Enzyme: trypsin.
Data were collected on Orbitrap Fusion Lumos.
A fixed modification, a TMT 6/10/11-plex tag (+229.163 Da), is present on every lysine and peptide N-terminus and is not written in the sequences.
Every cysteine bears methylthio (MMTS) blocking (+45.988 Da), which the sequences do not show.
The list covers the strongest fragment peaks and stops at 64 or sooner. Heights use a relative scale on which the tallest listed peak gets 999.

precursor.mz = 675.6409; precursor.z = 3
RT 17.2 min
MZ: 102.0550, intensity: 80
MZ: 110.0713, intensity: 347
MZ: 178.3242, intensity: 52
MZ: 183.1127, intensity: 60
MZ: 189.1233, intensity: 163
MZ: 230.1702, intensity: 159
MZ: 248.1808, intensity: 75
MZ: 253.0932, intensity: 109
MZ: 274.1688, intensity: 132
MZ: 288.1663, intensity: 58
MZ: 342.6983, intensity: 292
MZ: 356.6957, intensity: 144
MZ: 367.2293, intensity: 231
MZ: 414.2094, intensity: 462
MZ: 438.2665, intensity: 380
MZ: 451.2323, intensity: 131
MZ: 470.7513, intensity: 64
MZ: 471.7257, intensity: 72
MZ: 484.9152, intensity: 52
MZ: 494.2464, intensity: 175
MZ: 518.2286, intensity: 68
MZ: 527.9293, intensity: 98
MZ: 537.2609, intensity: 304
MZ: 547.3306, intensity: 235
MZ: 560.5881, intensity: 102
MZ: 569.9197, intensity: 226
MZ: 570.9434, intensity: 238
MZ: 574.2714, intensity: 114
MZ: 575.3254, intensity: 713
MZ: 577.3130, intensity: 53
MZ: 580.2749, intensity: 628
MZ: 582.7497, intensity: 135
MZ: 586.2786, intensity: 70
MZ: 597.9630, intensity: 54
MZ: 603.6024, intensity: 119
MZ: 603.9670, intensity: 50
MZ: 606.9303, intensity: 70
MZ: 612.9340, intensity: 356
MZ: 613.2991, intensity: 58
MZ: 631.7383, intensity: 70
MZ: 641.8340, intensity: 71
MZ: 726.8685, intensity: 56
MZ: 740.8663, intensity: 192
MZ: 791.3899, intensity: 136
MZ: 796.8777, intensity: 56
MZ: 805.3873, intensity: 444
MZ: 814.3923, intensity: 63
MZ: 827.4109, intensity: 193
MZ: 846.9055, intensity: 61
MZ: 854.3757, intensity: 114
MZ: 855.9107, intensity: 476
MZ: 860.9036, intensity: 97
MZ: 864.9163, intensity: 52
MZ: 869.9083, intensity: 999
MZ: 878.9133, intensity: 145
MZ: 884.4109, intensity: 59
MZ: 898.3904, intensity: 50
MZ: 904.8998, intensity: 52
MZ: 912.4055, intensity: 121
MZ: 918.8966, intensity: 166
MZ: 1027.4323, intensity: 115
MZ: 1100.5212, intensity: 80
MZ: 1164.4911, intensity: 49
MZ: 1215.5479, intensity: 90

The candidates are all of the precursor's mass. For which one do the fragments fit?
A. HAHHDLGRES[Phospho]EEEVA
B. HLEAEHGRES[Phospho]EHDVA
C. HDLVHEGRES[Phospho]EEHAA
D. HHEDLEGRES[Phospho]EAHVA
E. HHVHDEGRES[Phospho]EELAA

A. Counting the matched b and y ions gives 13 for A, 3 for B, 1 for C, 4 for D and 1 for E.

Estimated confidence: secure
Annotated peaks:
  189.1233 y2 +VA
  367.2293 b1 +H
  438.2665 b2 +A
  575.3254 b3 +H
  288.1663 b3++
  356.6957 b4++ +H
  827.4109 b5 +D
  414.2094 b5++
  470.7513 b6++ +L
  577.3130 b8++ +GR
  641.8340 b9++ +E
  854.3757 b12++ +S[Phospho]EE
  918.8966 b13++ +E
  1100.5212 y10-H3PO4
  1215.5479 y11-H3PO4
  740.8663 b11-H3PO4++
  805.3873 b12-H3PO4++
  869.9083 b13-H3PO4++
  547.3306 a3
  253.0932 int. HD
  102.0550 imm. E
  110.0713 imm. H
  230.1702 intact tag